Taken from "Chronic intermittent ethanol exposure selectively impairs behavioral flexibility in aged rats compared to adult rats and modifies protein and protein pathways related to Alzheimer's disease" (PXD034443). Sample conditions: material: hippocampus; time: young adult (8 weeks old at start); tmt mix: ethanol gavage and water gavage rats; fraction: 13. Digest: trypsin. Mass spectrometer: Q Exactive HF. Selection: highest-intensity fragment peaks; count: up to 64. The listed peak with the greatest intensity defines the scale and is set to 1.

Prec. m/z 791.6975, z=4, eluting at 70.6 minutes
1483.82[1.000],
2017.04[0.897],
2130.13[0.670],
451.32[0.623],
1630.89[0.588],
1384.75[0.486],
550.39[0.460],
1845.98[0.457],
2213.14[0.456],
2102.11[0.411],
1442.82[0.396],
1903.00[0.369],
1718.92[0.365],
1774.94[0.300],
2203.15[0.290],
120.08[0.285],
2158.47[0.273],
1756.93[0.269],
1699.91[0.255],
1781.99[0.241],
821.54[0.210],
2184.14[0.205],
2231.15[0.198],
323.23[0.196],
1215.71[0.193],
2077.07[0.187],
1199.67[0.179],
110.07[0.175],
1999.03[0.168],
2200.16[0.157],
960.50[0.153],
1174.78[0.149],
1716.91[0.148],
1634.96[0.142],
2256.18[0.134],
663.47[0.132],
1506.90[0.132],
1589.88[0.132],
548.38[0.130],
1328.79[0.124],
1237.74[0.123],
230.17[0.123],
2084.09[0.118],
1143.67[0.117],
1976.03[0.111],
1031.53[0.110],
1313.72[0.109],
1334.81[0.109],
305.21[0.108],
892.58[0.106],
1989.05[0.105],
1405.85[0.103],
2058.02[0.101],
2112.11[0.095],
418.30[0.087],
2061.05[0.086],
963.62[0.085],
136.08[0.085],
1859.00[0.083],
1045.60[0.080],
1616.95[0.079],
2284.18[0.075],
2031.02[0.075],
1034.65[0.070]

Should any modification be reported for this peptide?
Yes. On the peptide: a TMTpro tag on K2 and a TMTpro tag on K27.

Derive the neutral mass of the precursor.
Using (m/z − 1.00728) × 4, the mass is 3162.761 Da.

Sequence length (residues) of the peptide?
Residues: 27.

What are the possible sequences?
TK[TMTpro]EQASHLGGAVFSGAGNIAAATGLVK[TMTpro]
Estimated probability: 99%

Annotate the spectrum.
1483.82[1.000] b12,
2017.04[0.897] b18,
2130.13[0.670] b19,
451.32[0.623] y1,
1630.89[0.588] b13,
1384.75[0.486] b11,
550.39[0.460] y2,
1845.98[0.457] b16,
2213.14[0.456] ?,
2102.11[0.411] ?,
1442.82[0.396] ?,
1903.00[0.369] b17,
1718.92[0.365] ?,
1774.94[0.300] b15,
2203.15[0.290] ?,
120.08[0.285] F immonium,
2158.47[0.273] ?,
1756.93[0.269] b15-H2O,
1699.91[0.255] b14-H2O,
1781.99[0.241] ?,
821.54[0.210] y5,
2184.14[0.205] b20-NH3,
2231.15[0.198] ?,
323.23[0.196] ?,
1215.71[0.193] ?,
2077.07[0.187] ?,
1199.67[0.179] b8,
110.07[0.175] H immonium,
1999.03[0.168] b18-H2O,
2200.16[0.157] ?,
960.50[0.153] ?,
1174.78[0.149] ?,
1716.91[0.148] ?,
1634.96[0.142] ?,
2256.18[0.134] ?,
663.47[0.132] y3,
1506.90[0.132] ?,
1589.88[0.132] ?,
548.38[0.130] ?,
1328.79[0.124] ?,
1237.74[0.123] ?,
230.17[0.123] ?,
2084.09[0.118] ?,
1143.67[0.117] ?,
1976.03[0.111] ?,
1031.53[0.110] ?,
1313.72[0.109] b10,
1334.81[0.109] ?,
305.21[0.108] intact tag,
892.58[0.106] y6,
1989.05[0.105] a18,
1405.85[0.103] ?,
2058.02[0.101] ?,
2112.11[0.095] b19-H2O,
418.30[0.087] ?,
2061.05[0.086] ?,
963.62[0.085] y7,
136.08[0.085] ?,
1859.00[0.083] ?,
1045.60[0.080] ?,
1616.95[0.079] ?,
2284.18[0.075] ?,
2031.02[0.075] ?,
1034.65[0.070] y8